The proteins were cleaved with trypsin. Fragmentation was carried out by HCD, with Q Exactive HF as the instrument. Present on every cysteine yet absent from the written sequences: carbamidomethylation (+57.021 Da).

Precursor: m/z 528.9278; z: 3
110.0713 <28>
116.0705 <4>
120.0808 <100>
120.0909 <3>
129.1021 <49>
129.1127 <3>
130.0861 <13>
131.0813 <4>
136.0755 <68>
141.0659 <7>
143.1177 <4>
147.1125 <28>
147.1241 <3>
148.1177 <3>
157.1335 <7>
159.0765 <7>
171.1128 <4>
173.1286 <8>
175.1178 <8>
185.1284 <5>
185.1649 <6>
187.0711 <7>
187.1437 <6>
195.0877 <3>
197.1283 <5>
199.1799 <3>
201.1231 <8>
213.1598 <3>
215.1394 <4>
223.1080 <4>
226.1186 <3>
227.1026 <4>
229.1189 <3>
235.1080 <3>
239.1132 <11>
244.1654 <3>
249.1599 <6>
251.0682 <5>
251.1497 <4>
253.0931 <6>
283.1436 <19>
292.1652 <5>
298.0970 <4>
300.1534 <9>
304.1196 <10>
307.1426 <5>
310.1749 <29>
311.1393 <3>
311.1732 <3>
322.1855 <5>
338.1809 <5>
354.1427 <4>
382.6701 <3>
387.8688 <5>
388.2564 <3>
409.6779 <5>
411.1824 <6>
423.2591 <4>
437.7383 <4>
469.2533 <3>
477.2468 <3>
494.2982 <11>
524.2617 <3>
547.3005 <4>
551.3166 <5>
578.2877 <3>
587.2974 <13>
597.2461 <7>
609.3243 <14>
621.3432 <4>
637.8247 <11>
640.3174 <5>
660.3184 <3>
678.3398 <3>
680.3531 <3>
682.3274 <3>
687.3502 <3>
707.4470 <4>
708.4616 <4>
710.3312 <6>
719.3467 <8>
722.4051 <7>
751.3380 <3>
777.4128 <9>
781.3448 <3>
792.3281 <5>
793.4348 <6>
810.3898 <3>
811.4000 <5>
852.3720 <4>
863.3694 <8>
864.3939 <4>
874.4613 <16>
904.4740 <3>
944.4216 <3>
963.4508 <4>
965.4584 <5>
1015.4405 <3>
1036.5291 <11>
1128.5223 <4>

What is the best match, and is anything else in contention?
{"FYTHDQALDAIYK": "99%"}

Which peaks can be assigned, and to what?
110.0713 imm. H
120.0808 imm. F
129.1021 y1-18
130.0861 y1-17
136.0755 imm. Y
147.1125 y1
148.1177 y1+i
157.1335 int AL-28
159.0765 int DA-28
185.1284 int AL
187.0711 int DA
201.1231 int LD-28
229.1189 int LD
239.1132 int TH
253.0931 int HD
283.1436 a2
292.1652 y2-18
300.1534 int ALD
310.1749 y2
311.1393 b2
354.1427 int THD
423.2591 y3
494.2982 y4
578.2877 y10-18(2+)
587.2974 y10(2+)
609.3243 y5
637.8247 y11(2+)
719.3467 y12(2+)
722.4051 y6
792.3281 b6
793.4348 y7
863.3694 b7
904.4740 y8-17
1036.5291 y9

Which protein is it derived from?
RRM domain-containing protein (PMEA_00009526, A0AAU9WRF5, Pocillopora meandrina), residues 205 to 217.

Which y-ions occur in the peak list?
y1, y2, y3, y4, y5, y6, y7, y9, y10, y11 and y12.

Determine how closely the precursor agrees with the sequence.
Calculated m/z 528.9279 implies an error of -0.3 ppm.